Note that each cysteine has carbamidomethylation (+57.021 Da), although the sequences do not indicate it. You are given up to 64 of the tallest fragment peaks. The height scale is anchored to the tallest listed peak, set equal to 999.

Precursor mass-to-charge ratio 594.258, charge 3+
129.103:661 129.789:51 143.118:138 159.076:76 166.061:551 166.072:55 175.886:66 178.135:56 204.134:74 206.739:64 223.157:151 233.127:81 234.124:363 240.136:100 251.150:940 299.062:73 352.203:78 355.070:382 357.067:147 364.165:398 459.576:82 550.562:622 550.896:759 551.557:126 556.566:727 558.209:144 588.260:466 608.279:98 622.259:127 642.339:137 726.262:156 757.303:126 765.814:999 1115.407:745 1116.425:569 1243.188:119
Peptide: IHTGEKPYECSDCGK
Estimated confidence: uncertain, 55%
Other contenders: IHTGEKPYQ[+0.9840]CSDCGK [outside chance, 35%]
Observed mass: 1779.752 Da
Peak assignments, taking the likeliest candidate:
y2	204.134
y3	364.165
y6	726.262
y9	1115.407
y9 2+	558.209
y10 2+	622.259
y13 2+	765.814
y14 3+	556.566
b2	251.150
b3	352.203
b10 2+	608.279
y1-H2O	129.103
y13-NH3 2+	757.303
a2	223.157
precursor-H2O 3+	588.260
int. TG	159.076

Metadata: The sample is from Homo sapiens. Sample conditions: run type: fraction series; strain: Hep3B; material: cells; health: hepatocellular carcinoma; method: Q Exactive, data-dependent LC-MS/MS; fraction: fraction 18. The spectra were recorded with HCD fragmentation.